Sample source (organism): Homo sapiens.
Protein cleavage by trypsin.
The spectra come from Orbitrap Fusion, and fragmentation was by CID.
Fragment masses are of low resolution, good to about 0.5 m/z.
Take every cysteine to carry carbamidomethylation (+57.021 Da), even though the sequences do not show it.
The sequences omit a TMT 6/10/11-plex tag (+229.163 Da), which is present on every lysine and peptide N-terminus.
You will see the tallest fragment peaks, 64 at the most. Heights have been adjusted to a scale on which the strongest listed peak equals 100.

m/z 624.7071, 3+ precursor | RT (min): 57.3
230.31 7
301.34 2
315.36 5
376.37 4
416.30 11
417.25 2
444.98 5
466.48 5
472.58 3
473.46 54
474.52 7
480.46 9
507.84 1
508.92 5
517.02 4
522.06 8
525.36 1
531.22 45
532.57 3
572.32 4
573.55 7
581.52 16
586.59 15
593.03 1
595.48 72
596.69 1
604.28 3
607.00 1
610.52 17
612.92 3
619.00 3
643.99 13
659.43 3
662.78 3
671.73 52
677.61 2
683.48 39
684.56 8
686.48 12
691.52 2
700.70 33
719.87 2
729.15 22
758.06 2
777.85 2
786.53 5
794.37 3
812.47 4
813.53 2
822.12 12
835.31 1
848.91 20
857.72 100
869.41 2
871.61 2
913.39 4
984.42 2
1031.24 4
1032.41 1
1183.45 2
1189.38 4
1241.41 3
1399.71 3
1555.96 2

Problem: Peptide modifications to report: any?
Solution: None.

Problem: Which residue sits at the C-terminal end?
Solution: It is lysine (K).

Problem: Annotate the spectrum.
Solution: 595.48 = b(7) 2+; 473.46 = y(2); 671.73 = y(8) 2+; 531.22 = b(3) or b(6) 2+; 683.48 = y(4); 700.70 = b(9) 2+; 729.15 = y(9) 2+; 586.59 = y(3) or b(7)-H2O 2+; 643.99 = b(8) 2+; 416.30 = b(2); 480.46 = b(5) 2+; 522.06 = b(6)-H2O 2+; 684.56 = y(4) iso1; 474.52 = y(2) iso1; 444.98 = b(4) 2+; 786.53 = y(10) 2+; 812.47 = y(5); 376.37 = y(1); 619.00 = prec-H2O 3+; 1399.71 = b(9); 813.53 = y(5) iso1; 417.25 = b(2) iso1

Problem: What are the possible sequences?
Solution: ADDKATEPLPK
Certainty: firm

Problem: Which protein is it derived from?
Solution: Glycine amidinotransferase, mitochondrial (GATM, P50440), residues 52 to 62.

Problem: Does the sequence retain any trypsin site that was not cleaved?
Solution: 1, after K4.